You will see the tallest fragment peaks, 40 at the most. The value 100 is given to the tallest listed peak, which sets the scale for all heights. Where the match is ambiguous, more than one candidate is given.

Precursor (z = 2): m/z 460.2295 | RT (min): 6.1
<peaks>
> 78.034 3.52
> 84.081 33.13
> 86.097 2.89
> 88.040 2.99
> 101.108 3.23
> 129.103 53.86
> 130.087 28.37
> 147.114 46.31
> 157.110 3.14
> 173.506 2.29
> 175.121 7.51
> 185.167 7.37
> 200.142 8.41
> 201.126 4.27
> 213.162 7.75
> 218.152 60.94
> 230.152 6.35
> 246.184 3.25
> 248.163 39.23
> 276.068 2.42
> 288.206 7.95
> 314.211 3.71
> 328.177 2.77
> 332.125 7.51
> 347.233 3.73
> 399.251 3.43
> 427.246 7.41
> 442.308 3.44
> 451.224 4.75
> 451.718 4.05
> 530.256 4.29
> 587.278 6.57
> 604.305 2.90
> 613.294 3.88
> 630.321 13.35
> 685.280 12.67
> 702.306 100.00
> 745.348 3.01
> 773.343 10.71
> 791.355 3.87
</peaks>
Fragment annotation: y1 +K = 147.114, y2 +A = 218.152, b3 +RGN = 328.177, b4 +V = 427.246, b5 +C = 530.256, b6 +G = 587.278, b7 +D = 702.306, b8 +A = 773.343, y1-H2O = 129.103, y1-NH3 = 130.087, y2-H2O = 200.142, y2-NH3 = 201.126, b7-NH3 = 685.280, a4 = 399.251, a8 = 745.348, precursor-H2O²⁺ = 451.224, precursor-NH3²⁺ = 451.718, internal CGD = 276.068, immonium K-NH3 = 84.081, immonium D = 88.040, immonium K = 101.108
Candidates, best first:
1) RGNVCGDAK (confidence 0.99)
PTMs: none
Formula: C35H62N14O13S
Calculated mass: 918.4341 Da
Matched intensity: 75%
Bond coverage: 6 of 8
Protein: Elongation factor 1-alpha (TEF1, P02994)
Protein positions: 320-328
Neutral mass: 918.444 Da
Residues whose order the peaks leave open: R1-N3

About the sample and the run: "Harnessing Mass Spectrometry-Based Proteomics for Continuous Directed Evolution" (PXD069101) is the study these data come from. Sample organism: Saccharomyces cerevisiae. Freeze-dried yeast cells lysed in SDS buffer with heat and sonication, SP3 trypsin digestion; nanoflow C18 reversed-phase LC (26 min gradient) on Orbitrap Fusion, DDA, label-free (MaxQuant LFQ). Experimental condition: method: nano C18 LC, Orbitrap Fusion DDA, label-free. Protease: trypsin. Fragmented using HCD.